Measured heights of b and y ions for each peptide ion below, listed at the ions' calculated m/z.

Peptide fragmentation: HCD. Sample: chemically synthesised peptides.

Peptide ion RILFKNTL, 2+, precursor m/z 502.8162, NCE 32
mass=132.102;height=10 <y1>
mass=233.150;height=35 <y2>
mass=270.192;height=7 <b2>
mass=329.724;height=7 <b5(2+)>
mass=347.193;height=4 <y3>
mass=383.277;height=30 <b3>
mass=386.745;height=43 <b6(2+)>
mass=437.269;height=44 <b7(2+)>
mass=475.287;height=7 <y4>
mass=530.345;height=68 <b4>
mass=622.356;height=3 <y5>
mass=658.440;height=100 <b5>
mass=772.483;height=33 <b6>
mass=873.531;height=2 <b7>

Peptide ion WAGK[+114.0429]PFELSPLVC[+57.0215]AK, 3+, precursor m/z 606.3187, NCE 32
mass=147.113;height=8 <y1>
mass=218.150;height=3 <y2>
mass=258.124;height=12 <b2>
mass=315.145;height=3 <b3>
mass=344.197;height=43 <y6(2+)>
mass=378.181;height=28 <y3>
mass=387.713;height=5 <y7(2+)>
mass=465.727;height=3 <b7(2+)>
mass=477.249;height=29 <y4>
mass=557.283;height=11 <b4>
mass=590.333;height=18 <y5>
mass=630.836;height=4 <y11(2+)>
mass=687.386;height=100 <y6>
mass=774.418;height=41 <y7>
mass=801.404;height=2 <b6>
mass=887.502;height=14 <y8>
mass=930.447;height=12 <b7>
mass=1016.544;height=5 <y9>
mass=1043.531;height=5 <b8>
mass=1130.563;height=2 <b9>
mass=1163.613;height=2 <y10>
mass=1260.666;height=13 <y11>

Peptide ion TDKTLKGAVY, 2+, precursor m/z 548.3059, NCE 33
mass=182.081;height=100 <y1>
mass=217.082;height=28 <b2>
mass=281.150;height=31 <y2>
mass=344.205;height=2 <b6(2+)>
mass=345.177;height=19 <b3>
mass=372.716;height=5 <b7(2+)>
mass=408.235;height=21 <b8(2+)>
mass=440.269;height=38 <y8(2+)>
mass=446.225;height=24 <b4>
mass=457.769;height=20 <b9(2+)>
mass=497.782;height=14 <y9(2+)>
mass=537.303;height=29 <y5>
mass=559.309;height=25 <b5>
mass=650.387;height=25 <y6>
mass=687.404;height=17 <b6>
mass=744.425;height=8 <b7>
mass=751.435;height=46 <y7>
mass=815.462;height=36 <b8>
mass=879.530;height=23 <y8>
mass=914.531;height=32 <b9>
mass=994.557;height=3 <y9>

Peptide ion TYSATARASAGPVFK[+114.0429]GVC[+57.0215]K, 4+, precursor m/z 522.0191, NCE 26
mass=136.075;height=7 <immonium Y>
mass=147.113;height=8 <y1>
mass=265.118;height=22 <b2>
mass=307.143;height=7 <y2>
mass=352.150;height=1 <b3>
mass=353.189;height=4 <y5(2+)>
mass=406.212;height=3 <y3>
mass=426.723;height=14 <y6(2+)>
mass=463.233;height=21 <y4>
mass=476.258;height=4 <y7(2+)>
mass=497.601;height=3 <y13(3+)>
mass=519.254;height=8 <b11(2+)>
mass=521.280;height=14 <y14(3+)>
mass=524.784;height=9 <y8(2+)>
mass=553.295;height=5 <y9(2+)>
mass=554.963;height=3 <y15(3+)>
mass=567.781;height=3 <b12(2+)>
mass=578.642;height=7 <y16(3+)>
mass=588.813;height=3 <y10(2+)>
mass=607.653;height=100 <y17(3+)>
mass=632.329;height=2 <y11(2+)>
mass=662.007;height=11 <y18(3+)>
mass=667.848;height=2 <y12(2+)>
mass=690.849;height=3 <b14(2+)>
mass=705.371;height=17 <y5>
mass=831.941;height=9 <y15(2+)>
mass=852.440;height=23 <y6>
mass=867.459;height=3 <y16(2+)>
mass=951.508;height=3 <y7>
mass=1037.501;height=2 <b11>

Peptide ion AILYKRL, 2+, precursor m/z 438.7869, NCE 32
mass=132.102;height=3 <y1>
mass=185.128;height=23 <b2>
mass=288.203;height=4 <y2>
mass=290.184;height=7 <y4(2+)>
mass=298.213;height=3 <b3>
mass=346.726;height=23 <y5(2+)>
mass=403.268;height=7 <y6(2+)>
mass=416.298;height=19 <y3>
mass=579.361;height=77 <y4>
mass=692.445;height=100 <y5>
mass=805.529;height=2 <y6>

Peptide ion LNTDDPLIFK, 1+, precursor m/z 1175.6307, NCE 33
mass=147.113;height=7 <y1>
mass=228.134;height=13 <b2>
mass=294.181;height=37 <y2>
mass=407.265;height=24 <y3>
mass=520.349;height=6 <y4>
mass=559.236;height=21 <b5>
mass=617.402;height=100 <y5>
mass=656.289;height=22 <b6>
mass=732.429;height=6 <y6>
mass=769.373;height=51 <b7>
mass=882.457;height=16 <b8>

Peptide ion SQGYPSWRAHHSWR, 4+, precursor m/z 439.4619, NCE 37
mass=175.119;height=34 <y1>
mass=216.098;height=12 <b2>
mass=273.119;height=2 <b3>
mass=293.148;height=22 <y4(2+)>
mass=361.198;height=10 <y2>
mass=361.678;height=1 <y5(2+)>
mass=397.196;height=3 <y6(2+)>
mass=408.204;height=2 <y9(3+)>
mass=440.555;height=24 <y10(3+)>
mass=448.230;height=35 <y3>
mass=475.247;height=4 <y7(2+)>
mass=568.286;height=25 <y8(2+)>
mass=585.289;height=24 <y4>
mass=611.802;height=79 <y9(2+)>
mass=660.329;height=100 <y10(2+)>
mass=722.348;height=12 <y5>
mass=793.385;height=13 <y6>

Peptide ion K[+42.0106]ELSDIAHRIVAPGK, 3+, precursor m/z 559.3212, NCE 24
mass=147.113;height=5 <y1>
mass=300.155;height=21 <b2>
mass=301.187;height=9 <y3>
mass=372.224;height=2 <y4>
mass=413.239;height=8 <b3>
mass=439.272;height=2 <y8(2+)>
mass=474.791;height=1 <y9(2+)>
mass=500.271;height=2 <b4>
mass=531.333;height=19 <y10(2+)>
mass=546.793;height=2 <b9(2+)>
mass=588.846;height=16 <y11(2+)>
mass=603.336;height=4 <b10(2+)>
mass=615.298;height=5 <b5>
mass=632.362;height=30 <y12(2+)>
mass=652.870;height=6 <b11(2+)>
mass=688.388;height=14 <b12(2+)>
mass=688.904;height=100 <y13(2+)>
mass=753.425;height=46 <y14(2+)>
mass=765.425;height=9 <b14(2+)>

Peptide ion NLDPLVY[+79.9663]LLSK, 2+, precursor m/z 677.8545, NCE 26
mass=147.113;height=5 <y1>
mass=228.134;height=57 <b2>
mass=234.145;height=4 <y2>
mass=343.161;height=25 <b3>
mass=440.214;height=2 <b4>
mass=506.778;height=42 <y8(2+)>
mass=564.291;height=15 <y9(2+)>
mass=652.366;height=2 <b6>
mass=703.343;height=13 <y5>
mass=802.411;height=11 <y6>
mass=915.495;height=6 <y7>
mass=1012.548;height=100 <y8>
mass=1127.575;height=45 <y9>

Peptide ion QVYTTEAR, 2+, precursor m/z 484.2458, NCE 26
mass=175.119;height=4 <y1>
mass=228.134;height=15 <b2>
mass=246.156;height=20 <y2>
mass=289.151;height=2 <y5(2+)>
mass=370.682;height=11 <y6(2+)>
mass=375.199;height=13 <y3>
mass=391.198;height=2 <b3>
mass=476.246;height=49 <y4>
mass=577.294;height=57 <y5>
mass=722.336;height=3 <b6>
mass=740.357;height=100 <y6>
mass=839.426;height=5 <y7>

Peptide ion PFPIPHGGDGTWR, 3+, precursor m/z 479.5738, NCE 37
mass=175.119;height=15 <y1>
mass=245.128;height=24 <b2>
mass=342.181;height=4 <b3>
mass=361.198;height=3 <y2>
mass=443.202;height=91 <y8(2+)>
mass=455.265;height=3 <b4>
mass=462.246;height=2 <y3>
mass=491.728;height=26 <y9(2+)>
mass=519.267;height=47 <y4>
mass=552.318;height=2 <b5>
mass=634.294;height=3 <y5>
mass=691.316;height=14 <y6>
mass=748.337;height=100 <y7>
mass=885.396;height=19 <y8>
mass=982.449;height=48 <y9>
mass=1095.533;height=2 <y10>

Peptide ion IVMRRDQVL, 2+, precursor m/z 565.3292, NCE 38
mass=132.102;height=10 <y1>
mass=213.160;height=20 <b2>
mass=328.705;height=7 <b5(2+)>
mass=386.218;height=91 <b6(2+)>
mass=450.248;height=18 <b7(2+)>
mass=459.253;height=35 <y7(2+)>
mass=499.782;height=5 <b8(2+)>
mass=508.787;height=100 <y8(2+)>
mass=630.357;height=4 <y5>
mass=771.429;height=9 <b6>